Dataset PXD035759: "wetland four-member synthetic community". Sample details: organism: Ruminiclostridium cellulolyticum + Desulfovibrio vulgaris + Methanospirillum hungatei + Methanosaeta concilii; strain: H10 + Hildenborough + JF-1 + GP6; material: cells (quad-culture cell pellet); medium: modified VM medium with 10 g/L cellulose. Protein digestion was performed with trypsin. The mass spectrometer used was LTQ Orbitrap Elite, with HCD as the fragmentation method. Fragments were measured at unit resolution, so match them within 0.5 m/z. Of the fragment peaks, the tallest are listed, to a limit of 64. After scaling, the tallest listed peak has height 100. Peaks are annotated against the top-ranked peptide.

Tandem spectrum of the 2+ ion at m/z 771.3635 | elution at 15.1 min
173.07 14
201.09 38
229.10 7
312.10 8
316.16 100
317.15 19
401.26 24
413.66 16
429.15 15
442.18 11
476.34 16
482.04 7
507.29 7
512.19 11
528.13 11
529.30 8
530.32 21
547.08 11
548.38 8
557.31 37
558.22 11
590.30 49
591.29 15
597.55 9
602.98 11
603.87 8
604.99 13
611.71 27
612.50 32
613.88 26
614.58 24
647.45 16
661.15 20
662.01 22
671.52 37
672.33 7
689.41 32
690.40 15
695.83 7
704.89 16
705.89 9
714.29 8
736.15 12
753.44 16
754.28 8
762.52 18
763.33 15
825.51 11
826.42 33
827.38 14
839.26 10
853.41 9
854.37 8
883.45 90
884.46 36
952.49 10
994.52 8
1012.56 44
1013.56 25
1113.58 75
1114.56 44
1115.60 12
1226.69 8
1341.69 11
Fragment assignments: 476.34 y4, 590.30 y5, 689.41 y6, 826.42 y7, 413.66 y7++, 883.45 y8, 442.18 y8++, 1012.56 y9, 1113.58 y10, 557.31 y10++, 1226.69 y11, 613.88 y11++, 1341.69 y12, 671.52 y12++, 736.15 y13++, 201.09 b2, 316.16 b3, 429.15 b4, 530.32 b5, 853.41 b8, 952.49 b9, 704.89 b13++, 994.52 y9-H2O, 604.99 y11-H2O++, 512.19 b5-H2O, 695.83 b13-H2O++, 173.07 a2, 401.26 a4, 762.52 parent-H2O++, 591.29 y5 13C, 690.40 y6 13C, 827.38 y7 13C, 884.46 y8 13C, 1013.56 y9 13C, 1114.56 y10 13C
First choice: AEDITEGHVNRVSD
ID confidence: very strong
Mods: none
Molecular formula: C62H100N20O26
Precursor mass error: +0.4 ppm
Matched intensity: 72%
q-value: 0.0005
From protein: Major tropism determinant N-terminal domain-containing protein (Ccel_1095, B8HZV4)
Position in protein: 115-128
Taxon: Ruminiclostridium cellulolyticum
Order not shown by the fragments: R11-S13